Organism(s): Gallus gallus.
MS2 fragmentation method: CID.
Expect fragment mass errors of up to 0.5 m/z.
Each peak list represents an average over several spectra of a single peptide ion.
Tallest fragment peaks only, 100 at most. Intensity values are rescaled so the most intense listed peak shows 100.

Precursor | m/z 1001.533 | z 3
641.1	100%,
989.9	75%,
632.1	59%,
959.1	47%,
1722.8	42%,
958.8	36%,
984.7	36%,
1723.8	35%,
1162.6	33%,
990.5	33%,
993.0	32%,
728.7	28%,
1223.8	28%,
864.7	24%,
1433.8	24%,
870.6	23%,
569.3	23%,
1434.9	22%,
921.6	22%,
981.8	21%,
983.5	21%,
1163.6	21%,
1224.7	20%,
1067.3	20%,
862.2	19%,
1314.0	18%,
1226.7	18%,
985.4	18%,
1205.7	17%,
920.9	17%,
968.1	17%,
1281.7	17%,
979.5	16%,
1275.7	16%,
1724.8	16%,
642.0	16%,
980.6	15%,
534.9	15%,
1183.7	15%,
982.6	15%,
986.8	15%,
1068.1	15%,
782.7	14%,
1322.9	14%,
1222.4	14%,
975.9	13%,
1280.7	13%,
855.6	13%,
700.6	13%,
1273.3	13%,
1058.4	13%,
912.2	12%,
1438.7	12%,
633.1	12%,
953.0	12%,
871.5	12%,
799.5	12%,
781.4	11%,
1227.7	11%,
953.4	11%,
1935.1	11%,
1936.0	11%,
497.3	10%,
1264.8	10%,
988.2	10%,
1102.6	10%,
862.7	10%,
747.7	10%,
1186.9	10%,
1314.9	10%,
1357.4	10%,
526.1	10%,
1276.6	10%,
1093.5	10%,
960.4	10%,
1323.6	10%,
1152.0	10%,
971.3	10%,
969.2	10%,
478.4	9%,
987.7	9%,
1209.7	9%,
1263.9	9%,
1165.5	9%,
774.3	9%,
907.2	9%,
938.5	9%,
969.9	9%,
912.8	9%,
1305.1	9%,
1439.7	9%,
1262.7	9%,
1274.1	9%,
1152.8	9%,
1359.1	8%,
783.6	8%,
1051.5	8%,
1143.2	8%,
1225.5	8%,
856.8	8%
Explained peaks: 799.5 (y7) | 870.6 (y8 +A) | 1162.6 (y10 +YE) | 1275.7 (y11 +I) | 1438.7 (y12 +Y) | 1722.8 (y16) | 862.2 (y16²⁺) | 1935.1 (y18 +PD) | 968.1 (y18²⁺) | 1223.8 (y22²⁺) | 1359.1 (y24²⁺ +RD) | 958.8 (y25³⁺ +R) | 478.4 (b7²⁺) | 534.9 (b8²⁺ +I) | 1165.5 (b9 +P) | 1280.7 (b10 +D) | 641.1 (b10²⁺) | 747.7 (b13²⁺ +AAA) | 864.7 (b15²⁺ +AY) | 920.9 (b16²⁺ +I) | 1067.3 (b18²⁺ +YE) | 1102.6 (b19²⁺ +A) | 1152.0 (b20²⁺ +V) | 1273.3 (b22²⁺ +NK) | 1322.9 (b23²⁺ +V) | 938.5 (b7-NH3) | 1051.5 (b8-NH3) | 1262.7 (b10-H2O) | 855.6 (b15-H2O²⁺) | 1143.2 (b20-H2O²⁺) | 871.5 (y8 iso1) | 1163.6 (y10 iso1) | 1276.6 (y11 iso1) | 1439.7 (y12 iso1) | 1723.8 (y16 iso1) | 1936.0 (y18 iso1)
Likeliest peptide: ERRDWLVIPDAAAAYIYEAVNKVSPR
Confidence: 99%
Molecular formula: C136H212N38O39; Matched intensity: 39%; Cleavages seen: 16 of 25; Taxon: Gallus gallus; Order not fixed by the main ion series: R3-D4, W5-V7, Y17-E18, N21-K22, S24-R26